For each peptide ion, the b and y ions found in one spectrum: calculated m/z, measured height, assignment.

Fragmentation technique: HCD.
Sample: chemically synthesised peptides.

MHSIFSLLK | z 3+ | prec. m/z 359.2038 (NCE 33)
147.113 : 1.00 (y1)
260.197 : 0.78 (y2)
269.107 : 0.75 (b2)
356.139 : 0.73 (b3)
373.281 : 0.23 (y3)
460.313 : 0.38 (y4)
469.223 : 0.15 (b4)

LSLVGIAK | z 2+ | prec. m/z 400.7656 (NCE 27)
147.113 : 0.06 (y1)
201.123 : 0.34 (b2)
218.150 : 0.19 (y2)
244.166 : 0.01 (y5^2)
300.708 : 0.02 (y6^2)
314.207 : 0.04 (b3)
331.234 : 0.04 (y3)
344.224 : 0.01 (y7^2)
388.255 : 0.39 (y4)
413.276 : 0.01 (b4)
470.297 : 0.05 (b5)
487.324 : 0.42 (y5)
600.408 : 0.71 (y6)
687.440 : 1.00 (y7)

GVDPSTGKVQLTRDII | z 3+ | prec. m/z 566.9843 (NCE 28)
132.102 : 0.03 (y1)
157.097 : 0.25 (b2)
245.186 : 0.01 (y2)
272.124 : 0.18 (b3)
369.177 : 0.01 (b4)
429.756 : 0.01 (y7^2)
479.290 : 0.01 (y8^2)
516.314 : 0.02 (y4)
543.338 : 0.02 (y9^2)
571.848 : 0.10 (y10^2)
592.320 : 0.05 (b12^2)
617.362 : 0.06 (y5)
622.372 : 0.15 (y11^2)
665.888 : 0.33 (y12^2)
670.370 : 0.01 (b13^2)
714.414 : 1.00 (y13^2)
727.884 : 0.01 (b14^2)
730.446 : 0.06 (y6)
771.928 : 0.42 (y14^2)
784.426 : 0.01 (b15^2)
841.441 : 0.01 (b9)
858.504 : 0.05 (y7)
957.573 : 0.04 (y8)
1142.689 : 0.01 (y10)

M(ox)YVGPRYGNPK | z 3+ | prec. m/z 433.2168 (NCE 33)
147.113 : 0.22 (y1)
244.166 : 0.35 (y2)
311.106 : 0.06 (b2)
415.230 : 0.10 (y4)
416.227 : 0.14 (y7^2)
444.738 : 1.00 (y8^2)
494.272 : 0.69 (y9^2)
564.249 : 0.14 (b5)
575.804 : 0.35 (y10^2)

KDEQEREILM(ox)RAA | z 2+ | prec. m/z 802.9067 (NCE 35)
161.092 : 0.09 (y2)
244.129 : 0.14 (b2)
317.193 : 0.20 (y3)
373.172 : 0.06 (b3)
458.212 : 0.07 (b7^2)
464.229 : 0.04 (y4)
488.274 : 0.11 (y8^2)
514.754 : 0.11 (b8^2)
552.795 : 0.03 (y9^2)
571.296 : 0.12 (b9^2)
577.313 : 0.04 (y5)
616.824 : 0.18 (y10^2)
630.273 : 0.09 (b5)
644.814 : 0.09 (b10^2)
681.346 : 1.00 (y11^2)
690.397 : 0.06 (y6)
722.864 : 0.15 (b11^2)
738.859 : 0.05 (y12^2)
758.383 : 0.14 (b12^2)
786.374 : 0.16 (b6)
819.439 : 0.05 (y7)
915.417 : 0.13 (b7)
1028.501 : 0.09 (b8)
1141.585 : 0.09 (b9)

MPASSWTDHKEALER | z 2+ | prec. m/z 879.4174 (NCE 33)
175.119 : 0.38 (y1)
229.101 : 0.15 (b2)
300.138 : 0.40 (b3)
304.162 : 0.08 (y2)
387.170 : 0.15 (b4)
417.246 : 0.08 (y3)
441.743 : 0.08 (y7^2)
474.202 : 0.11 (b5)
488.283 : 0.27 (y4)
549.781 : 0.03 (y9^2)
617.325 : 0.26 (y5)
642.820 : 0.09 (y10^2)
660.281 : 0.03 (b6)
686.336 : 0.14 (y11^2)
729.852 : 0.41 (y12^2)
745.420 : 0.25 (y6)
761.329 : 0.03 (b7)
765.371 : 0.18 (y13^2)
813.897 : 1.00 (y14^2)
876.356 : 0.16 (b8)
882.479 : 0.78 (y7)
997.506 : 0.28 (y8)
1013.415 : 0.04 (b9)
1098.554 : 0.56 (y9)
1141.510 : 0.08 (b10)
1284.633 : 0.25 (y10)
1341.589 : 0.03 (b12)
1371.665 : 0.25 (y11)
1454.673 : 0.03 (b13)
1458.697 : 0.21 (y12)
1529.734 : 0.21 (y13)
1583.716 : 0.05 (b14)
1626.787 : 0.05 (y14)

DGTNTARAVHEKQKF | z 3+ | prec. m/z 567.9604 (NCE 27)
166.086 : 0.39 (y1)
173.056 : 0.18 (b2)
274.103 : 0.23 (b3)
294.181 : 0.24 (y2)
408.722 : 0.45 (y6^2)
512.252 : 0.34 (b10^2)
576.773 : 0.20 (b11^2)
607.344 : 0.36 (y10^2)
640.821 : 0.15 (b12^2)
657.867 : 0.45 (y11^2)
679.377 : 0.36 (y5)
704.850 : 0.35 (b13^2)
714.889 : 1.00 (y12^2)
765.413 : 0.36 (y13^2)
768.898 : 0.50 (b14^2)
787.369 : 0.15 (b8)
816.436 : 0.36 (y6)
886.438 : 0.46 (b9)

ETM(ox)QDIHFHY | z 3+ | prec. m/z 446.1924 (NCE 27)
182.081 : 1.00 (y1)
231.098 : 0.04 (b2)
302.137 : 0.40 (y4^2)
319.140 : 0.33 (y2)
358.679 : 0.99 (y5^2)
416.193 : 0.36 (y6^2)
466.208 : 0.32 (y3)
480.222 : 0.31 (y7^2)
553.740 : 0.58 (y8^2)
603.267 : 0.32 (y4)
604.264 : 0.18 (y9^2)
831.378 : 0.12 (y6)
959.437 : 0.04 (y7)

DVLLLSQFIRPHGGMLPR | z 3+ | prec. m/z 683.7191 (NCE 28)
175.119 : 0.04 (y1)
215.103 : 0.27 (b2)
328.187 : 0.47 (b3)
441.271 : 0.26 (b4)
510.780 : 0.13 (y9^2)
554.355 : 0.07 (b5)
567.322 : 0.10 (y10^2)
640.856 : 0.14 (y11^2)
704.885 : 0.18 (y12^2)
748.401 : 1.00 (y13^2)
804.943 : 0.94 (y14^2)
832.951 : 0.10 (b15^2)
861.485 : 0.56 (y15^2)
864.451 : 0.07 (y8)
918.027 : 0.31 (y16^2)

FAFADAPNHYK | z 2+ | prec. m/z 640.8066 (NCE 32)
147.113 : 0.05 (y1)
219.113 : 1.00 (b2)
310.176 : 0.12 (y2)
329.669 : 0.02 (y5^2)
365.188 : 0.04 (y6^2)
366.181 : 0.25 (b3)
422.701 : 0.04 (y7^2)
437.218 : 0.03 (b4)
447.235 : 0.16 (y3)
458.220 : 0.08 (y8^2)
531.754 : 0.17 (y9^2)
552.245 : 0.03 (b5)
561.278 : 0.05 (y4)
567.272 : 0.05 (y10^2)
623.282 : 0.03 (b6)
658.331 : 0.51 (y5)
729.368 : 0.44 (y6)
834.378 : 0.01 (b8)
844.395 : 0.45 (y7)
915.432 : 0.41 (y8)
971.437 : 0.01 (b9)
1062.500 : 0.28 (y9)
1133.537 : 0.06 (y10)

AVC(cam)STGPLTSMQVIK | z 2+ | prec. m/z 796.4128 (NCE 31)
147.113 : 0.16 (y1)
171.113 : 0.20 (b2)
260.197 : 0.15 (y2)
331.143 : 0.34 (b3)
359.265 : 0.08 (y3)
418.175 : 0.04 (b4)
487.324 : 0.13 (y4)
508.794 : 0.11 (y9^2)
519.223 : 0.02 (b5)
537.305 : 0.02 (y10^2)
576.245 : 0.02 (b6)
618.364 : 0.07 (y5)
705.396 : 0.30 (y6)
711.360 : 0.10 (y13^2)
806.444 : 0.37 (y7)
887.429 : 0.01 (b9)
919.528 : 0.08 (y8)
1016.581 : 0.76 (y9)
1073.602 : 1.00 (y10)
1174.650 : 0.43 (y11)
1261.682 : 0.43 (y12)
1421.713 : 0.13 (y13)

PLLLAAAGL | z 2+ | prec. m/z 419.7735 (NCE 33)
132.102 : 1.00 (y1)
189.123 : 0.87 (y2)
211.144 : 0.46 (b2)
324.228 : 0.60 (b3)
437.312 : 0.17 (b4)
508.349 : 0.23 (b5)
579.386 : 0.20 (b6)

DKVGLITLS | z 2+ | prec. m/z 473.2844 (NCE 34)
106.050 : 0.92 (y1)
219.134 : 0.96 (y2)
244.129 : 0.41 (b2)
320.182 : 0.11 (y3)
343.198 : 0.30 (b3)
364.221 : 0.11 (b7^2)
400.219 : 0.21 (b4)
433.266 : 0.05 (y4)
513.303 : 1.00 (b5)
626.387 : 0.70 (b6)
727.435 : 0.90 (b7)
840.519 : 0.05 (b8)